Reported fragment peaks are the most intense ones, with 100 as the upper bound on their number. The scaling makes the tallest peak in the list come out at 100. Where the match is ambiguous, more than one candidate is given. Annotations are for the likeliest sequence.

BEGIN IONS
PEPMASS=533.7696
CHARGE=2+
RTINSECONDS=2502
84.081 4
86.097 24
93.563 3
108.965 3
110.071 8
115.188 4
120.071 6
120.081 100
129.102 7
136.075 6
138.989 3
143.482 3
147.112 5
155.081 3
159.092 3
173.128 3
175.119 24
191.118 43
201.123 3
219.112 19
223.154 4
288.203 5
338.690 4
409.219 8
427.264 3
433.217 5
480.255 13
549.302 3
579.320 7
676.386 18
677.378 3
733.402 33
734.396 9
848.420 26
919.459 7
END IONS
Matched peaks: y1 (175.119) | y3 (409.219) | y4 (480.255) | y5 (579.320) | y6 (676.386) | y6++ (338.690) | y7 (733.402) | y8 (848.420) | y9 (919.459) | b2 (219.112) | a2 (191.118) | int GP (155.081) | imm(F) (120.081)
Best candidate: FADGPVASFR
Reliability: 0.99
Alternative assignments: nothing close
Error: +0.3 ppm
Explained intensity: 72%
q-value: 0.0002
Protein: phosphatidylserine decarboxylase (ASPBRDRAFT_46668, A0A1L9U9U3)
Species: Aspergillus brasiliensis
Precursor neutral mass: 1065.525 Da
Residues the ladder does not order: S8-F9

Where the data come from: The material is from Aspergillus brasiliensis CBS 101740. Recorded for this sample: strain: CBS 101740; material: conidia; treatment: pulsed light; dose: 1.24 J/cm2. Cleaved with trypsin. Instrument | Q Exactive HF.